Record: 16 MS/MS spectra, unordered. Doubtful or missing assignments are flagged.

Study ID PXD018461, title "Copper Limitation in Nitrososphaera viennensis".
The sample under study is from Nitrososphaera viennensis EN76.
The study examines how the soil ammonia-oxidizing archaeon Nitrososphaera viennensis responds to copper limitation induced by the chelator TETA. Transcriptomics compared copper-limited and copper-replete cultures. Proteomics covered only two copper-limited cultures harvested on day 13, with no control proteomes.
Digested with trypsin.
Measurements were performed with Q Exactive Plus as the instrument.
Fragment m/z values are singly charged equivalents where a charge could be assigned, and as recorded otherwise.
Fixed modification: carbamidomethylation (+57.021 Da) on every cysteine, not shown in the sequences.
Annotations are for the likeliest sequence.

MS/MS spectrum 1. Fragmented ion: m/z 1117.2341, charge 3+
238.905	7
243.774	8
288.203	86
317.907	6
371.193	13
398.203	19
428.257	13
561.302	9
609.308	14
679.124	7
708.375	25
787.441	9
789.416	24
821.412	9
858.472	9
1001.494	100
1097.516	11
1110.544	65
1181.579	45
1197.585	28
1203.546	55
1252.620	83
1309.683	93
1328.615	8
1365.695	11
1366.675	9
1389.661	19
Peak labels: y2+ (288.203); y10+ (1110.544); y11+ (1181.579); y12+ (1252.620); y13+ (1365.695); b8+ (821.412); b10+ (1097.516); b12+ (1309.683); internal PGDK (398.203)
Possible identities: {"GLEGDVLHFEVLPGDKLYLAAGGSEYTLDIR picked at isotope +2": "90%"}
Formula: C152H235N37O48
Bond coverage: 8 of 30
Neutral mass: 3348.680 Da (M+2 peak)

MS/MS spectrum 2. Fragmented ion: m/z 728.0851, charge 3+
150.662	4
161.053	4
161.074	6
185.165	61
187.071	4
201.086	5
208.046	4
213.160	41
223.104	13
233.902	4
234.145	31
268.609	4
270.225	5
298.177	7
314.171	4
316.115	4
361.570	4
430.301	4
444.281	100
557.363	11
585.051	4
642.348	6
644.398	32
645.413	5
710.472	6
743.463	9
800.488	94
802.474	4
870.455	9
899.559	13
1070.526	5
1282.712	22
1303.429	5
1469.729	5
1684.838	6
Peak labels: y2+ (234.145); y4+ (444.281); y5+ (557.363); y6+ (644.398); y7+ (743.463); y8+ (800.488); y9+ (899.559); b2+ (213.160); a2+ (185.165); internal DA (187.071); internal AE (201.086); internal SLP (298.177); internal AEL (314.171); internal DAE (316.115)
Possible identities: {"LVAELAKEIDAEVGVSLPISK picked at isotope +1": "90%"}
Formula: C98H169N23O32
Bond coverage: 8 of 20
Neutral mass: 2181.233 Da (M+1 peak)

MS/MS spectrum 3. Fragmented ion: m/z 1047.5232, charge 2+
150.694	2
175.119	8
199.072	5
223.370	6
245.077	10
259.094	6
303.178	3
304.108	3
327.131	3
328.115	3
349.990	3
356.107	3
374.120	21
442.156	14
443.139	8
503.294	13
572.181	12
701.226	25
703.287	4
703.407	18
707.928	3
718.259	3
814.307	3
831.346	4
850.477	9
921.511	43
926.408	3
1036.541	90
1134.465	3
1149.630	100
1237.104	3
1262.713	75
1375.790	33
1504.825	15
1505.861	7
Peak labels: y1+ (175.119); y2+ (303.178); y4+ (503.294); y6+ (703.407); y7+ (850.477); y8+ (921.511); y9+ (1036.541); y10+ (1149.630); y11+ (1262.713); y12+ (1375.790); y13+ (1504.825); b6+ (718.259); b7+ (831.346); b2-NH3+ (199.072); b3-H2O+ (327.131); b3-NH3+ (328.115); b4-H2O+ (442.156); b4-NH3+ (443.139); b5-NH3+ (572.181); b6-NH3+ (701.226); b7-NH3+ (814.307); b8-H2O+ (926.408); internal ED (245.077); internal EE (259.094); internal EDE-H2O (356.107); internal EDE (374.120)
Possible identities: {"QSEDEELLIDAFSLSLQR picked at isotope +1": "99%"}
Formula: C90H145N23O34
Bond coverage: 11 of 17
Neutral mass: 2093.032 Da (M+1 peak)

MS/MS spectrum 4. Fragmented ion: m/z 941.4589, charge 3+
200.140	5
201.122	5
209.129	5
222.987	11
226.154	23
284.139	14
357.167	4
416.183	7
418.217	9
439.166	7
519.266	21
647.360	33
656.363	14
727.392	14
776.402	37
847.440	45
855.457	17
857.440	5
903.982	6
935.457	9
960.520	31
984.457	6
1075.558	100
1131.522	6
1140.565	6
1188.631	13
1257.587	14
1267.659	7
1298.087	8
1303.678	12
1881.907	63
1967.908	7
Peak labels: y3+ (418.217); y4+ (519.266); y5+ (647.360); y6+ (776.402); y7+ (847.440); y8+ (960.520); y9+ (1075.558); y10+ (1188.631); b2+ (226.154); b5+ (656.363); b6+ (727.392); b7+ (855.457); b11+ (1257.587); y20-NH3++ (1131.522); b2-NH3+ (209.129); prec-NH3+++ (935.457); internal PW (284.139)
Possible identities: {"KPWMLAQTGEDFDNIDLAEKTGWR picked at isotope +1": "85%", "KPWMLAQTGEDFDN[Deamidated]IDLAEKTGWR": "10%"}
Formula: C126H189N33O39S
Bond coverage: 13 of 23
Neutral mass: 2821.355 Da (M+1 peak)

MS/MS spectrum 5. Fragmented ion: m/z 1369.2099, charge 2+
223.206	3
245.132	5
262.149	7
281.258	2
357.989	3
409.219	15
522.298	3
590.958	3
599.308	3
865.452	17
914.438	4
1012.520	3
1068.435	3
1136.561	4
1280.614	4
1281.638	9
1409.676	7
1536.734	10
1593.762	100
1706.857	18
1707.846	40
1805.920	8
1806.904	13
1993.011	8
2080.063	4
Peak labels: y2+ (262.149); y3+ (409.219); y4+ (522.298); y8+ (865.452); y11+ (1136.561); y13+ (1280.614); y16+ (1536.734); y17+ (1593.762); y18+ (1706.857); y19+ (1805.920); b2+ (245.132); b8-NH3+ (914.438); b9-H2O+ (1012.520); y18+ 13C (1707.846)
Possible identities: {"MIVNSLSWVIGGAQGSGVDSAANIFSR picked at isotope +1": "85%"}
Formula: C119H190N34O38S
Bond coverage: 11 of 26
Neutral mass: 2736.405 Da (M+1 peak)

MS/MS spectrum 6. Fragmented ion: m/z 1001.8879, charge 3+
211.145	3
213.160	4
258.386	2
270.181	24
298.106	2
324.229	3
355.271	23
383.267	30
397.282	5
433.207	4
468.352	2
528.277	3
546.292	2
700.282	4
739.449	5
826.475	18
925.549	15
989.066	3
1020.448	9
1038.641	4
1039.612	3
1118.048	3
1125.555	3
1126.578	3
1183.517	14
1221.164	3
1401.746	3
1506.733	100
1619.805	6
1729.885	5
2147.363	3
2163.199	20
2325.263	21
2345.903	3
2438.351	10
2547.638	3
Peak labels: y7+ (739.449); y8+ (826.475); y9+ (925.549); y10+ (1038.641); y20+ (2163.199); y25++ (1401.746); b4-H2O+ (433.207); b5-H2O+ (546.292); b22-NH3++ (1221.164)
Possible identities: {"TVYSLLYGLANYRVDVHLVSPPSLAVR picked at isotope +1": "60%"}
Neutral mass: 3002.642 Da (M+1 peak)

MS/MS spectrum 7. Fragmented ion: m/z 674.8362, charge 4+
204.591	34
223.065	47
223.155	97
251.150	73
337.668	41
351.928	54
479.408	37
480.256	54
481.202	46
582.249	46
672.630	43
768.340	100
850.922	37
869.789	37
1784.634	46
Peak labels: y4+ (481.202); y5+ (582.249); y6+ (768.340); b2+ (251.150); b5+ (480.256); b7++ (337.668); b16++ (850.922); a2+ (223.155)
Possible identities: {"HITAGHGIMLVRNDGQVQWTCSSK picked at isotope +1": "90%"}
Formula: C114H183N37O35S2
Bond coverage: 7 of 23
Neutral mass: 2695.316 Da (M+1 peak)

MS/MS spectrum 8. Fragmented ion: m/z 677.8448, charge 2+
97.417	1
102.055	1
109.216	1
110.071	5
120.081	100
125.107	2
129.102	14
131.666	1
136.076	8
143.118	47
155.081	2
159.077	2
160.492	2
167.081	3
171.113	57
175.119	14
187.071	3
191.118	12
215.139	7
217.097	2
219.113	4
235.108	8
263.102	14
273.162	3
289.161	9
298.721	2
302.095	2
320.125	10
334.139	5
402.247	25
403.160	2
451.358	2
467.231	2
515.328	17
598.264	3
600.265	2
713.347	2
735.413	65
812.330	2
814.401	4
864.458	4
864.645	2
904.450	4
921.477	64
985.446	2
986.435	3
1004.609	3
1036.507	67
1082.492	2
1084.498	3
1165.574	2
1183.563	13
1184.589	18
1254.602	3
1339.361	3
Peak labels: y1+ (175.119); y2+ (289.161); y3+ (402.247); y4+ (515.328); y6+ (735.413); y7+ (864.458); y8+ (921.477); y9+ (1036.507); y10+ (1183.563); y11+ (1254.602); b2+ (171.113); y8-NH3+ (904.450); y10-H2O+ (1165.574); a2+ (143.118); internal GE-CO (159.077); internal GE (187.071); internal AF-CO (191.118); internal AF (219.113); internal FD-CO (235.108); internal FD (263.102); internal FDG (320.125); internal AFD (334.139); Imm-E (102.055); Imm-F (120.081); Imm-Y (136.076)
Possible identities: {"VAFDGEGYILNR picked at isotope +1": "99%"}
Formula: C61H92N16O19
Bond coverage: 10 of 11
Neutral mass: 1353.675 Da (M+1 peak)

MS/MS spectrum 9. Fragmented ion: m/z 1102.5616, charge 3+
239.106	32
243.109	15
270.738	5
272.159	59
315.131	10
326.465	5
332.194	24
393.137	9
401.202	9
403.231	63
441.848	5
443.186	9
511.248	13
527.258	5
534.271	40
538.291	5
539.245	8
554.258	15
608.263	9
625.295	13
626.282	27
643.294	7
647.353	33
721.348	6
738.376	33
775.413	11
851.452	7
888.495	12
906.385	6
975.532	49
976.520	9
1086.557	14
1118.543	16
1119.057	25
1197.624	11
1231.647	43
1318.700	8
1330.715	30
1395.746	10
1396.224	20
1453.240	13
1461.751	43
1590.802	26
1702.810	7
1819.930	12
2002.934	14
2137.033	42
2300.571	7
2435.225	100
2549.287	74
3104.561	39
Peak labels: y3+ (332.194); y4+ (403.231); y5+ (534.271); y6+ (647.353); y7+ (775.413); y8+ (888.495); y9+ (975.532); y11+ (1231.647); y12+ (1330.715); y13+ (1461.751); y14+ (1590.802); y16+ (1819.930); y19+ (2137.033); y20++ (1118.543); y23+ (2549.287); y26++ (1395.746); y29+ (3104.561); b3+ (272.159); b4+ (401.202); b7+ (643.294); y10-NH3+ (1086.557); b6-H2O+ (554.258); b7-H2O+ (625.295); b7-NH3+ (626.282); b8-H2O+ (738.376); b9-H2O+ (851.452); internal NGA (243.109); internal AEN (315.131)
Possible identities: {"SIAENGALLSLVSDDTKEMVQQSLQLMAQGK picked at isotope +1": "99%"}
Formula: C139H238N38O50S2
Bond coverage: 20 of 30
Neutral mass: 3304.663 Da (M+1 peak)

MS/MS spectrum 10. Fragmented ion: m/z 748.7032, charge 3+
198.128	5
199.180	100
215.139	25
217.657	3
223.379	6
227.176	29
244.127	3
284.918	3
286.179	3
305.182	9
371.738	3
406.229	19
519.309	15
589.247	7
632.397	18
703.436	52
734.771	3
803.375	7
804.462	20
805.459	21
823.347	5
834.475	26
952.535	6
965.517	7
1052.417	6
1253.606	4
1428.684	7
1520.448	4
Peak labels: y3+ (305.182); y4+ (406.229); y5+ (519.309); y6+ (632.397); y7+ (703.436); y8+ (834.475); y9+ (965.517); y13+ (1428.684); b2+ (227.176); a2+ (199.180); internal IT (215.139); internal DK (244.127)
Possible identities: {"IITDDKEYADNMMALLTSAK picked at isotope +1": "90%"}
Formula: C96H159N23O34S2
Bond coverage: 9 of 19
Neutral mass: 2243.088 Da (M+1 peak)

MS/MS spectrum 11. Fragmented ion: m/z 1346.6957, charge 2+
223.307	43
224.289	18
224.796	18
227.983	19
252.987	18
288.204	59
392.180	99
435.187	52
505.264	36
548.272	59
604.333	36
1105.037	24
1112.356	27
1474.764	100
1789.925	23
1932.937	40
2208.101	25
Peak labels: no assignments
Possible identities: not identified
Neutral mass: 2691.377 Da

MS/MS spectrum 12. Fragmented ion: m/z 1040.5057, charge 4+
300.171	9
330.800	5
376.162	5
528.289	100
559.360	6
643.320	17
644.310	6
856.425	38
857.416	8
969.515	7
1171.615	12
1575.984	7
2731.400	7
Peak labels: y5+ (528.289); y6+ (643.320); y8+ (856.425); y9+ (969.515); y11+ (1171.615); b2+ (300.171)
Possible identities: {"IWPGDLNSEIGQALLNCDEKGPAMMM[Oxidation]VTTINVDPQAGR picked at isotope +1": "20%", "IWPGDLNSEIGQALLNCDEKGPAMM[Oxidation]MVTTINVDPQAGR picked at isotope +1": "15%", "IWPGDLNSEIGQALLNCDEKGPAM[Oxidation]MMVTTINVDPQAGR picked at isotope +1": "15%"}
Neutral mass: 4157.994 Da (M+1 peak)

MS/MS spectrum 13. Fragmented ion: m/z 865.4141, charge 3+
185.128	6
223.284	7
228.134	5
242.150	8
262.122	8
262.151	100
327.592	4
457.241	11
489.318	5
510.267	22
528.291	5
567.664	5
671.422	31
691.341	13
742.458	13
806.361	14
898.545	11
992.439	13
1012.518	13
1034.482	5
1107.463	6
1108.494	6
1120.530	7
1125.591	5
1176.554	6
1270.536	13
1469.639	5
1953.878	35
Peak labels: y2+ (262.151); y6+ (691.341); y7+ (806.361); y8+ (992.439); y9+ (1107.463); y10+ (1270.536); y12+ (1469.639); y16+ (1953.878); b2+ (228.134); b4+ (457.241); b9+ (1012.518); b10+ (1125.591); b5-H2O+ (510.267); internal AL (185.128); internal IQ (242.150)
Possible identities: {"[Carbamyl]-AIQTALHSFIAQYDWDKGEDSR": "85%"}
Formula: C114H168N32O38
Bond coverage: 11 of 21
Neutral mass: 2593.220 Da

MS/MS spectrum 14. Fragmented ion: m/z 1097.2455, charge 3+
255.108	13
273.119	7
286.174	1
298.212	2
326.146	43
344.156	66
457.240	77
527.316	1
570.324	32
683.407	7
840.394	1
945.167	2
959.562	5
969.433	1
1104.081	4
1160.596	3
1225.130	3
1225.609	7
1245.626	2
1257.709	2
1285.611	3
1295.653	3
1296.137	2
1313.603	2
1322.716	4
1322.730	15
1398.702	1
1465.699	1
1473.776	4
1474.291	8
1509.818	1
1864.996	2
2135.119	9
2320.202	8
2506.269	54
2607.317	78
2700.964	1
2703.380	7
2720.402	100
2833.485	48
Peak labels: y11+ (1322.716); y16+ (1864.996); y19+ (2135.119); y21+ (2320.202); y21++ (1160.596); y22++ (1225.130); y23+ (2506.269); y24+ (2607.317); y25+ (2720.402); y26+ (2833.485); y27++ (1473.776); b3+ (273.119); b4+ (344.156); b5+ (457.240); b6+ (570.324); b7+ (683.407); y24-NH3++ (1295.653); y25-NH3+ (2703.380); b3-H2O+ (255.108); b4-H2O+ (326.146); internal TAL (286.174); internal ALI (298.212)
Possible identities: {"[Carbamyl]-GATALIITGENAGNVGKIEDFREGLFSLPTR": "35%"}
Neutral mass: 3288.715 Da

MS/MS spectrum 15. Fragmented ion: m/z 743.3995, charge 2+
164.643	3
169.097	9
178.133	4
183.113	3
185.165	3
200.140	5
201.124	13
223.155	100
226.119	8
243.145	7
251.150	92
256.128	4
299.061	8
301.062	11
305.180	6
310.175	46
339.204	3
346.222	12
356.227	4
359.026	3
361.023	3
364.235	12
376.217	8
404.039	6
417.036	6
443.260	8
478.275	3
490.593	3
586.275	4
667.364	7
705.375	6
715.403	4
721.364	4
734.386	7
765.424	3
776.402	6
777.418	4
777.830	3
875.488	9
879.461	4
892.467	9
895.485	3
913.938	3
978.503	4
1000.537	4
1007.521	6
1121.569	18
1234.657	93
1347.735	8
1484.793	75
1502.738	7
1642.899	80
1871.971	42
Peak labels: y3+ (305.180); y4+ (376.217); y7+ (705.375); y8+ (776.402); y9+ (875.488); b2+ (251.150); b3+ (364.235); b4+ (478.275); y2-H2O+ (200.140); y2-NH3+ (201.124); b3-H2O+ (346.222); a2+ (223.155)
Possible identities: {"HIINMVAESIASAK picked at isotope +2": "90%"}
Formula: C64H110N18O20S
Bond coverage: 8 of 13
Neutral mass: 1484.784 Da (M+2 peak)

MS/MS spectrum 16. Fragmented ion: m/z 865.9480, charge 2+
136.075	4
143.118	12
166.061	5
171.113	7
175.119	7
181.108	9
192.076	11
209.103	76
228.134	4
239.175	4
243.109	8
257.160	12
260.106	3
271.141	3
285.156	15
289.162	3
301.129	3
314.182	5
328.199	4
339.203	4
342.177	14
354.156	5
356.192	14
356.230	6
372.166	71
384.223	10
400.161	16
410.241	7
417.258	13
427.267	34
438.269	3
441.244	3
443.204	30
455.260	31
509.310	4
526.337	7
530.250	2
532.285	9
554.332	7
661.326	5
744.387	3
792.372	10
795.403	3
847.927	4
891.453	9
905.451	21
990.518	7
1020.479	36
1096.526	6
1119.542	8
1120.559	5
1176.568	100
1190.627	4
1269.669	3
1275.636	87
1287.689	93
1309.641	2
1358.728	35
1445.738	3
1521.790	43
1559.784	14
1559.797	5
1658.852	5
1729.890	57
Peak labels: y1+ (175.119); y2+ (289.162); y3+ (417.258); y4+ (532.285); y5+ (661.326); y6+ (792.372); y7+ (905.451); y8+ (1020.479); y9+ (1119.542); y10+ (1176.568); y11+ (1275.636); y13+ (1445.738); y15+ (1559.784); y16+ (1658.852); b2+ (171.113); b3+ (228.134); b4+ (285.156); b5+ (342.177); b6+ (455.260); b7+ (554.332); a2+ (143.118); a4+ (257.160); a5+ (314.182); a6+ (427.267); a7+ (526.337); prec+ (1729.890); internal VGGG (271.141)
Possible identities: {"AVGGGIVGVDLMEDKNR picked at isotope +1": "99%"}
Formula: C72H124N22O25S
Bond coverage: 16 of 16
Neutral mass: 1729.881 Da (M+1 peak)